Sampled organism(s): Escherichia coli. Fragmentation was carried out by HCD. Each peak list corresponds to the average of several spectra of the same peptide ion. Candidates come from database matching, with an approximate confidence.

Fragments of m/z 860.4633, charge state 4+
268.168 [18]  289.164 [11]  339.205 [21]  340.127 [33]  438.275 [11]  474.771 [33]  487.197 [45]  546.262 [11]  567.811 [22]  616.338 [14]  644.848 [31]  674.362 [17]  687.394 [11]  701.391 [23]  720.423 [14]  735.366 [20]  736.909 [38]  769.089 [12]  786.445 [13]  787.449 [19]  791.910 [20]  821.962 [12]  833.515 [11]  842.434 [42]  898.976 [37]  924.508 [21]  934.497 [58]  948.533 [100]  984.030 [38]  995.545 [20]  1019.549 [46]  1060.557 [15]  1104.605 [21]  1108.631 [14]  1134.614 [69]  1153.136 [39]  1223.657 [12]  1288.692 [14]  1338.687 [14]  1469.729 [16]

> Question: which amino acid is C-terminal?
R (arginine).

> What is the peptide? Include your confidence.
LRHELALDWPGIAVALTLMDDIAHLKQENR
Confidence: 0.99

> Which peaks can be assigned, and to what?
268.168	internal-PGI
289.164	y2
339.205	internal-PGIA
438.275	internal-PGIAV
474.771	b8^2
546.262	y4
567.811	b9^2
616.338	b10^2
644.848	b11^2
674.362	y5
701.391	b12^2
720.423	b6
735.366	y12^2
736.909	b13^2
769.089	y21^3
786.445	b14^2
787.449	y6
791.910	y13^2
821.962	b15^2
842.434	y14^2
898.976	y15^2
924.508	y7
934.497	y16^2
948.533	b8
984.030	y17^2
995.545	y8
1019.549	y18^2
1104.605	y20^2
1108.631	y9
1134.614	b9
1153.136	y21^2
1223.657	y10
1288.692	b11
1338.687	y11
1469.729	y12

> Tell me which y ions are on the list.
y2, y4, y5, y6, y7, y8, y9, y10, y11, y12, y13, y14, y15, y16, y17, y18, y20 and y21.